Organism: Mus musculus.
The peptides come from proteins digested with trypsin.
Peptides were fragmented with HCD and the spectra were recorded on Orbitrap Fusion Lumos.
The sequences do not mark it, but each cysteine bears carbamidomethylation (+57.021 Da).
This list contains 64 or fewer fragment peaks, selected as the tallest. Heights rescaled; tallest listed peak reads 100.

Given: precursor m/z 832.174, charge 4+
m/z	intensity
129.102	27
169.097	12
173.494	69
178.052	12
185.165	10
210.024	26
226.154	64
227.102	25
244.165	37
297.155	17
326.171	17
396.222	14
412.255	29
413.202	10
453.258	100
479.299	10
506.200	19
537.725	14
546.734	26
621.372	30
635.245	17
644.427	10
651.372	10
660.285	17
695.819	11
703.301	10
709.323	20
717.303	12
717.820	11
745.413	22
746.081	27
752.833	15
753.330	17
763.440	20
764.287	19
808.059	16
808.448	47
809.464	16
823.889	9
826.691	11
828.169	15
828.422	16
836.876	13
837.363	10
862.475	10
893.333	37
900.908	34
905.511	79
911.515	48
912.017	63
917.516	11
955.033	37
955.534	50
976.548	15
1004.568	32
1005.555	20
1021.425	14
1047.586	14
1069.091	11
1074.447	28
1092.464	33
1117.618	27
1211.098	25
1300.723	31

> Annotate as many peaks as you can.
244.17 -> y2 | 412.26 -> y4 | 808.45 -> y8 | 905.51 -> y9 | 453.26 -> y9^2+ | 976.55 -> y10 | 1047.59 -> y11 | 1300.72 -> y14 | 763.44 -> y16^2+ | 911.52 -> y19^2+ | 955.03 -> y20^2+ | 1004.57 -> y21^2+ | 1069.09 -> y22^2+ | 1117.62 -> y23^2+ | 745.41 -> y23^3+ | 506.20 -> b4 | 635.25 -> b5 | 764.29 -> b6 | 893.33 -> b7 | 1021.43 -> b8 | 1092.46 -> b9 | 546.73 -> b9^2+ | 709.32 -> b12^2+ | 752.83 -> b13^2+ | 836.88 -> b15^2+ | 900.91 -> b16^2+ | 1211.10 -> b23^2+ | 129.10 -> y1-H2O | 226.15 -> y2-H2O | 396.22 -> y8-NH3^2+ | 1074.45 -> b9-H2O | 537.73 -> b9-H2O^2+ | 169.10 -> int. AP | 227.10 -> int. PE | 297.16 -> int. PAQ | 326.17 -> int. PEV | 413.20 -> int. PEVS | 479.30 -> int. PKPGV | 753.33 -> b13^2+ iso1 | 912.02 -> y19^2+ iso1 | 955.53 -> y20^2+ iso1

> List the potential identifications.
[Gln->pyro-Glu]-QEQHEEEKAPEVSPAQPKPGVAAPPEVAPAPK
Chance of being right: 0.99

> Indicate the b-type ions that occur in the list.
b4, b5, b6, b7, b8, b9, b12, b13, b15, b16 and b23.

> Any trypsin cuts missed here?
1, on the C-terminal side of K8.

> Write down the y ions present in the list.
y2, y4, y8, y9, y10, y11, y14, y16, y19, y20, y21, y22 and y23.

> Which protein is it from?
Protein PRRC2C (Prrc2c, Q3TLH4), residues 90 to 121.